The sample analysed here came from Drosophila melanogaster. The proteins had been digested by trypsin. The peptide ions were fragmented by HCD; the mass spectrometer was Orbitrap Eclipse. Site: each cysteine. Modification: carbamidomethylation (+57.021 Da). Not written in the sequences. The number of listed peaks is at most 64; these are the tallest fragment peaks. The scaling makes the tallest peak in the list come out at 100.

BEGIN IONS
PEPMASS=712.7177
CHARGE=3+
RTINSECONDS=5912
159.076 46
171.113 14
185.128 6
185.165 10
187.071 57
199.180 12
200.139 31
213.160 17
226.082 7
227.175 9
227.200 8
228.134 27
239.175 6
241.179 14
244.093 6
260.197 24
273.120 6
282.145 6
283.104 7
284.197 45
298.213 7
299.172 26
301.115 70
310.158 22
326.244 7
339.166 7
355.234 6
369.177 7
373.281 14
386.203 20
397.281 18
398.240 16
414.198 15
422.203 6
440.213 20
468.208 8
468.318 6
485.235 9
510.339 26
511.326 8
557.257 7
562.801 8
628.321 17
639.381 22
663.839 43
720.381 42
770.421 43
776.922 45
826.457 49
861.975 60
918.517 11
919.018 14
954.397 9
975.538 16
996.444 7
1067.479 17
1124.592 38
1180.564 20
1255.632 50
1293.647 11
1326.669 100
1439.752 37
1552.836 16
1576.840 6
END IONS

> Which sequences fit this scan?
GENLAVLIAMK[Biotin]MEHILK
Certainty: 90%
Other possibilities: none

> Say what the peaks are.
y9	1326.669
b3	301.115
y13^2	861.975
b2	187.071
y8	1255.632
y12^2	826.457
a2	159.076
y11^2	776.922
internal-LAV	284.197
y9^2	663.839
y6	770.421
y10^2	720.381
y7	1124.592
y10	1439.752
internal-NL-28	200.139
internal-NL	228.134
y4	510.339
internal-NLA	299.172
y2	260.197
y5	639.381
a4	386.203
internal-LAVL	397.281
y8^2	628.321
internal-VL	213.160
y15^2	975.538
y11	1552.836
internal-NLAV	398.240
b4	414.198
internal-AV	171.113
y14^2 13C	919.018
y3	373.281
internal-LI-28	199.180
y14^2	918.517
internal-VL-28	185.165
b5	485.235
internal-LI	227.175
b5-17	468.208
y7^2	562.801
internal-AMK[Biotin]	557.257
b3-18	283.104
internal-VLI	326.244
internal-LIA	298.213
internal-EN-18	226.082
internal-LA	185.128
internal-EN	244.093
a3	273.120

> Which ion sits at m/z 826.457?
m/z 826.457 is identified as y12^2, representing the last 12 residues (VLIAMKMEHILK), charge 2+.

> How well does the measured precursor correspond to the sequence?
The error is +0.4 ppm relative to the theoretical m/z of 712.7174.